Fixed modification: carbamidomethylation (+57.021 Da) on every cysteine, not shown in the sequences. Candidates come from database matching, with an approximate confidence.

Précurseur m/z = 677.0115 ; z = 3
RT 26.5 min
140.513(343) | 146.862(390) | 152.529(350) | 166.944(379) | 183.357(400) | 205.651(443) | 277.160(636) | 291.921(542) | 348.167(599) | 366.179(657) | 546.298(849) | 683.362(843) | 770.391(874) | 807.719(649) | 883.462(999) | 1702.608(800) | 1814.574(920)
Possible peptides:
1) EVHLDKNYFLSHAQTAR, probable, 90%
Modifications: none
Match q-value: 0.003
From protein: calpain-2 (LOC106589959, A0A1S3Q7N2)
Protein positions: 444-460
Measured neutral mass: 2028.013 Da
Residues whose order the peaks leave open: E1-H3, L4-F9, A13-R17
Matched peaks: 348.17 b3-H2O | 366.18 b3 | 546.30 y5 | 683.36 y6 | 770.39 y7 | 883.46 y8

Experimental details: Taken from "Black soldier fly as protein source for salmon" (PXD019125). The sample material stems from Salmo salar. Sample details: material: skin mucus; time: 7 weeks of feeding. Cleaved with trypsin. MS/MS on Q Exactive, fragmentation by HCD.